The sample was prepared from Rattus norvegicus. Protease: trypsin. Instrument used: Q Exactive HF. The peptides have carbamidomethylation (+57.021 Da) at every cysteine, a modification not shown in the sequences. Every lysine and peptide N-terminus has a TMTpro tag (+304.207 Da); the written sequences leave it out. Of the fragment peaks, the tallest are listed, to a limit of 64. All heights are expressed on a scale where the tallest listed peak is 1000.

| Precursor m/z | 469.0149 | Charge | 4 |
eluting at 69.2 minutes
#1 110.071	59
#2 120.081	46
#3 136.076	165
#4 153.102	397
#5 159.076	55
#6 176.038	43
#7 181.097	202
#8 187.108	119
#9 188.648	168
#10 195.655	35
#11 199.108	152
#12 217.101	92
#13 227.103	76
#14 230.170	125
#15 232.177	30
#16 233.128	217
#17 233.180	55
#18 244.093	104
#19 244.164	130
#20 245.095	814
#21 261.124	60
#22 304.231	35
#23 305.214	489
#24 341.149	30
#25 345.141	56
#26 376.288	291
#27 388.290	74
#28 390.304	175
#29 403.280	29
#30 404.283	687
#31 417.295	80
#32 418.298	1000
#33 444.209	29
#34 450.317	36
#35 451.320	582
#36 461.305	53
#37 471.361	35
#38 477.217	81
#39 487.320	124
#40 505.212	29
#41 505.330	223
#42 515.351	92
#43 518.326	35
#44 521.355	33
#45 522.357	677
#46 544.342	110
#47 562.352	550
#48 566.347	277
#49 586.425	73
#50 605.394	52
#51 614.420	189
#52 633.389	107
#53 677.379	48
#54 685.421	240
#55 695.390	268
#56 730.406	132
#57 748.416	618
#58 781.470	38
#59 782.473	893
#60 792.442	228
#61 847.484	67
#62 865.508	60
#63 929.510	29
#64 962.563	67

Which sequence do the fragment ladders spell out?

Precursor at m/z 469.0149 and 4+, hence neutral mass 1872.030 Da.

From the C-terminus, the y series, with water plus one proton (19.018) as its origin:
y1 451.320: +432.302 = K(+304.21)
y2 522.357: +71.037 = A
y3 685.421: +163.064 = Y
y4 782.473: +97.052 = P
y5 929.510: +147.037 = M(+15.99)
Delta mass, final y ion to intact peptide (MH+): 943.53 = a stretch that the mass alone does not identify

Series: b; read from: N-terminus; start: a proton (1.007):
b1 404.283: +403.276 = V with the terminal +304.21
b2 505.330: +101.047 = T
b3 562.352: +57.022 = G
b4 633.389: +71.037 = A
b5 748.416: +115.027 = D
b6 847.484: +99.068 = V

Between the cleavages of b 847.484 and y 929.510, by the precursor mass: 97.05 = P

VTGADVPM(ox)PYAK matches; calculated mass 1872.031 Da.

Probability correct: 0.99
Fragment annotation: 782.473 = y4, 245.095 = int(PM(ox)), 404.283 = b1, 522.357 = y2, 748.416 = b5, 451.320 = y1, 562.352 = b3, 305.214 = intact tag, 376.288 = a1, 685.421 = y3, 505.330 = b2, 233.128 = int(PY-CO), 136.076 = Y immonium, 730.406 = b5-H2O, 487.320 = b2-H2O, 544.342 = b3-H2O, 633.389 = b4, 244.093 = int(GAD), 217.101 = int(PM(ox)-CO), 962.563 = y6-CH4SO, 847.484 = b6, 261.124 = int(PY), 865.508 = y5-CH4SO, 345.141 = int(TGAD), 159.076 = int(TG), 605.394 = a4, 505.212 = int(PM(ox)PY), 929.510 = y5